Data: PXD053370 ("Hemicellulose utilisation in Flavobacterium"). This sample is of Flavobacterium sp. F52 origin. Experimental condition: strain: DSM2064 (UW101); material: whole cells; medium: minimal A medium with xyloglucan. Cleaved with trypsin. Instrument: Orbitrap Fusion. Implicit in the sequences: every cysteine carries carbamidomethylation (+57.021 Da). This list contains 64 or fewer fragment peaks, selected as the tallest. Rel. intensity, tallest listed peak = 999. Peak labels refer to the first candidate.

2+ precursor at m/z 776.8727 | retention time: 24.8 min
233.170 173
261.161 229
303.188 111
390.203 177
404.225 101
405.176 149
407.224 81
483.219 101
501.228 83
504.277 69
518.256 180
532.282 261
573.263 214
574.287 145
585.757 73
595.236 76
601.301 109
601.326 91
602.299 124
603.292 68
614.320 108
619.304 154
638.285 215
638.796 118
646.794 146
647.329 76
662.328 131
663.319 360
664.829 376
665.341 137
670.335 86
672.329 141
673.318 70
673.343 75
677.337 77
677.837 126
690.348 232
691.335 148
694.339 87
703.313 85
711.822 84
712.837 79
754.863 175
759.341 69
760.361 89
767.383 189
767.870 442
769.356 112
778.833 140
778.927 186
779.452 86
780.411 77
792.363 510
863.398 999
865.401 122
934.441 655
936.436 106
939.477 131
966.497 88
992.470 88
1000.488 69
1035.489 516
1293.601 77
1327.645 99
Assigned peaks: 404.225 -> y3; 532.282 -> y4; 663.319 -> y5; 792.363 -> y6; 863.398 -> y7; 934.441 -> y8; 1035.489 -> y9; 646.794 -> y11++; 261.161 -> b2; 390.203 -> b3; 518.256 -> b4; 619.304 -> b5; 690.348 -> b6; 573.263 -> y10-H2O++; 638.285 -> y11-NH3++; 711.822 -> y12-NH3++; 501.228 -> b4-NH3; 601.301 -> b5-H2O; 672.329 -> b6-H2O; 673.318 -> b6-NH3; 767.870 -> p-H2O++; 405.176 -> FEQ internal
Likeliest peptide: LFEQTAAEMQTQR
Probability: 99%
Chemical formula: C65H105N19O23S
Theoretical neutral mass: 1551.7351 Da
Matched intensity: 56%
Bonds covered: 9 of 12
Observed mass: 1551.731 Da